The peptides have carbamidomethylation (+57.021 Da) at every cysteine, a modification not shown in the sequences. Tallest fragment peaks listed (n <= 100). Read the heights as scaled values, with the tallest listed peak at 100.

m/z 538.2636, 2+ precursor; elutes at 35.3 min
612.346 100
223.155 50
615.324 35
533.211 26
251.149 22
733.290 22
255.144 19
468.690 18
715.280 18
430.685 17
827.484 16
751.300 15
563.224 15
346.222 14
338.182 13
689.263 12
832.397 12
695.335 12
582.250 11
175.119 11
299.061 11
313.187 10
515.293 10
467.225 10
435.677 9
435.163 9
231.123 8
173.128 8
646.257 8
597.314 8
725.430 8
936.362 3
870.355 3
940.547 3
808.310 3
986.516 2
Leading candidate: DKHIDEYR
How sure: 90%
Not ruled out: -
Chemical formula: C46H70N14O16
Monoisotopic mass: 1074.5094 Da
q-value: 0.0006
Protein: Apolipoprotein A-I (APOA1, B5XBH3)
Taxon: Salmo salar
Cleavage: one end was not made by the enzyme
Peaks accounted for:
y1 175.119
y2 338.182
y3 467.225
y4 582.250
y5 695.335
y6 832.397

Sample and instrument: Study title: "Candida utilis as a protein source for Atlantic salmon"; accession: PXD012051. Species: Salmo salar. Conditions of this sample: material: blood plasma. Digested with trypsin. Instrument for these spectra: Q Exactive.